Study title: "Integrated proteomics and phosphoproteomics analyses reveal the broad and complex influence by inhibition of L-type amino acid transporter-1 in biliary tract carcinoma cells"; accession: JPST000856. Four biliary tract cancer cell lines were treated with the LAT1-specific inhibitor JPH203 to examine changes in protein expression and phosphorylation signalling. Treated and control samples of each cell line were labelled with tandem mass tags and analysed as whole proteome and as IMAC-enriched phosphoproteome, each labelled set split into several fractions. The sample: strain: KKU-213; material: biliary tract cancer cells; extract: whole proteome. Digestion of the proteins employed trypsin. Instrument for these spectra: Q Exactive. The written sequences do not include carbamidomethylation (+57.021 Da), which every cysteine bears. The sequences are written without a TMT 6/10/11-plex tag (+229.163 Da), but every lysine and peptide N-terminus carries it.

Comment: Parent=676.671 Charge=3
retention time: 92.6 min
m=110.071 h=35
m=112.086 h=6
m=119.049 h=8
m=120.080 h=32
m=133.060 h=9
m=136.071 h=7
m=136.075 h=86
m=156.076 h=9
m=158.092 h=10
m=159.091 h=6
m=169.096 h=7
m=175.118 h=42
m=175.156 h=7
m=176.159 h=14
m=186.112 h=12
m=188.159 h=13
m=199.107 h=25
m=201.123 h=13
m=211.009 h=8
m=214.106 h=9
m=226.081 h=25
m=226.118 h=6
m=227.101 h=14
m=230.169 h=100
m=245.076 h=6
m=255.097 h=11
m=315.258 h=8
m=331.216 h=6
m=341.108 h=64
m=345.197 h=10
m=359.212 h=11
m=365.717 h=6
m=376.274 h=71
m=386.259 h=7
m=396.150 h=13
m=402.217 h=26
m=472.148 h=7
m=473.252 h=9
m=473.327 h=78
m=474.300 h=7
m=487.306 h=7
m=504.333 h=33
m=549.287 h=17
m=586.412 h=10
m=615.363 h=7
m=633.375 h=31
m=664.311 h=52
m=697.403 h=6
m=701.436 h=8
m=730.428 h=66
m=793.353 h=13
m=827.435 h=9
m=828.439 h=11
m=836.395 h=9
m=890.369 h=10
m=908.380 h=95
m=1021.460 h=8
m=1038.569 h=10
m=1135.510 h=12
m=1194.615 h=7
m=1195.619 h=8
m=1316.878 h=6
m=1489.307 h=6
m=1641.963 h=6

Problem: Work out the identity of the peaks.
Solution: 376.274 = y1 +K, 504.333 = y2 +Q, 633.375 = y3 +E, 730.428 = y4 +P, 365.717 = y4^2, 402.217 = b2 +GD, 549.287 = b3 +F, 664.311 = b4 +D, 793.353 = b5 +E, 908.380 = b6 +N[Deamidated], 1021.460 = b7 +L, 1135.510 = b8 +N, 487.306 = y2-NH3, 615.363 = y3-H2O, 890.369 = b6-H2O, 199.107 = internal PE-CO, 227.101 = internal PE, 245.076 = internal DE, 120.080 = imm(F), 136.075 = imm(Y), 230.169 = cleaved tag

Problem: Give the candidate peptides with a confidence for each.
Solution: GDFDEN[Deamidated]LNYPEQK (0.99)

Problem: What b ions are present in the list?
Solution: b2, b3, b4, b5, b6, b7 and b8.

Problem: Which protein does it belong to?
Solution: Vacuolar protein sorting-associated protein 29 (VPS29, Q9UBQ0), residues 61 to 73.

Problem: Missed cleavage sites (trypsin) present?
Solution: No missed sites.

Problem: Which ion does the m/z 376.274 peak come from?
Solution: Peak m/z 376.274 -> y1: the last residue (K), charge 1+.